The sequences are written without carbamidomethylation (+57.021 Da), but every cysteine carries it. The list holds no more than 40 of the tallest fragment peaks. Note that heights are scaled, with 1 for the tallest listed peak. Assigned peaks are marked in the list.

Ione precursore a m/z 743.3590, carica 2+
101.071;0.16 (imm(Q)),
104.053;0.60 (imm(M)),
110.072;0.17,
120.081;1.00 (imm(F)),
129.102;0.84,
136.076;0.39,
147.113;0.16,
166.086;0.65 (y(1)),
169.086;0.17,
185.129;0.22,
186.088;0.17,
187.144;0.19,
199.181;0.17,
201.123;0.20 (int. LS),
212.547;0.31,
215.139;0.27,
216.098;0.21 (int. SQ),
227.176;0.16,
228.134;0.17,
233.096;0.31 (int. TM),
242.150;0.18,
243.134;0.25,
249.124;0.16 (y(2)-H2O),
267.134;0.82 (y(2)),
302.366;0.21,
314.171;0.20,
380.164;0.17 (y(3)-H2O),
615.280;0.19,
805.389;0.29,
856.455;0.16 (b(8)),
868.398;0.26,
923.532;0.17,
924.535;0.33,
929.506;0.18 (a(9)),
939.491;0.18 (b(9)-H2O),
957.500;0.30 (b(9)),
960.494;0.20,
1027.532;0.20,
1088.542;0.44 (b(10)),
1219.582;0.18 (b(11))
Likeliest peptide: KLSQAQAETMMTF [strong, 90%]
Modified residues: none | Elemental formula: C63H104N16O21S2 | Measured neutral mass: 1484.703 Da | Residues the ladder does not order: K1-E8

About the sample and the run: Organism(s): Legionella pneumophila. The digestion used trypsin. Peptides were fragmented with HCD and the spectra were recorded on Q Exactive.